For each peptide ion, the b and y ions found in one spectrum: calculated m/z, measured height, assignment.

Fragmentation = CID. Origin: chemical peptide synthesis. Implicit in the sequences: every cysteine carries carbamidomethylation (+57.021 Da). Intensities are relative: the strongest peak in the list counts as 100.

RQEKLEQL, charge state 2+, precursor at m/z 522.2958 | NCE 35
#1 260.160	17 <y2>
#2 271.656	3 <b4++>
#3 285.167	18 <b2>
#4 328.198	3 <b5++>
#5 389.203	5 <y3>
#6 392.719	14 <b6++>
#7 414.210	43 <b3>
#8 444.245	3 <y7++>
#9 456.749	62 <b7++>
#10 502.287	5 <y4>
#11 542.305	34 <b4>
#12 630.382	9 <y5>
#13 655.389	57 <b5>
#14 759.425	3 <y6>
#15 784.431	100 <b6>
#16 887.483	5 <y7>

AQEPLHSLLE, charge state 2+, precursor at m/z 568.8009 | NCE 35
#1 200.103	25 <b2>
#2 261.145	37 <y2>
#3 329.146	32 <b3>
#4 404.732	3 <y7++>
#5 426.198	1 <b4>
#6 438.732	14 <b8++>
#7 461.261	9 <y4>
#8 469.253	3 <y8++>
#9 495.274	100 <b9++>
#10 533.282	7 <y9++>
#11 539.282	7 <b5>
#12 598.320	10 <y5>
#13 676.341	18 <b6>
#14 763.373	5 <b7>
#15 808.456	75 <y7>
#16 876.457	69 <b8>
#17 937.499	59 <y8>
#18 989.541	100 <b9>

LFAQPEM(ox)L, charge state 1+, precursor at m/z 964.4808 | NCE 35
#1 279.137	2 <y2>
#2 408.180	2 <y3>
#3 460.255	2 <b4>
#4 505.233	100 <y4>
#5 557.308	1 <b5>
#6 633.291	10 <y5>
#7 686.351	7 <b6>
#8 704.328	12 <y6>
#9 833.386	37 <b7>
#10 851.397	8 <y7>

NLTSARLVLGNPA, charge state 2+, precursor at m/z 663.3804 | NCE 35
#1 187.108	2 <y2>
#2 228.134	2 <b2>
#3 301.151	3 <y3>
#4 322.180	2 <b6++>
#5 358.172	24 <y4>
#6 471.256	25 <y5>
#7 484.798	5 <b9++>
#8 487.251	2 <b5>
#9 549.817	7 <y11++>
#10 570.325	10 <y6>
#11 606.359	17 <y12++>
#12 618.857	35 <b12++>
#13 643.352	11 <b6>
#14 683.409	5 <y7>
#15 756.436	5 <b7>
#16 839.510	7 <y8>
#17 855.505	48 <b8>
#18 968.589	100 <b9>
#19 997.579	7 <y10>
#20 1025.610	15 <b10>
#21 1098.627	12 <y11>
#22 1139.653	47 <b11>